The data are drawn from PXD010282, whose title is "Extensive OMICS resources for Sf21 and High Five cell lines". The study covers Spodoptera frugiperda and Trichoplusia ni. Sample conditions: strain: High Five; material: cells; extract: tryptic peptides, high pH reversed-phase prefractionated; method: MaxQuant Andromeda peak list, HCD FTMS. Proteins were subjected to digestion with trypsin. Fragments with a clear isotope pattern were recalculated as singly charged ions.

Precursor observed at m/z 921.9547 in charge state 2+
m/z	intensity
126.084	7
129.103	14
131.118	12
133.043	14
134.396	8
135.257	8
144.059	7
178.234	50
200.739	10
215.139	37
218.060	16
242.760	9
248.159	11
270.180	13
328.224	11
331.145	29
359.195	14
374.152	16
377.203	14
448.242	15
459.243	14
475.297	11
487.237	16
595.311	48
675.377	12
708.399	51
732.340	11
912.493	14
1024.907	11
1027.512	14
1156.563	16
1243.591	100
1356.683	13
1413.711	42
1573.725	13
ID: GVIC(cam)GISEDTNSNHIVK
Estimated confidence: fairly high, 90%
Modified residues: carbamidomethylation on C4; Chemical formula: C76H127N23O28S; Mass error: +0.4 ppm; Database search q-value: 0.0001
Fragment matches: 912.49 [y8], 1027.51 [y9 +D], 1156.56 [y10 +E], 1243.59 [y11 +S], 1356.68 [y12 +I], 1413.71 [y13 +G], 1573.73 [y14 +C(cam)], 270.18 [b3 +GVI], 487.24 [b5 +C(cam)G], 448.24 [y8-17^2], 129.10 [a2], 459.24 [a5], 331.15 [int. IC(cam)G], 133.04 [imm. C(cam)]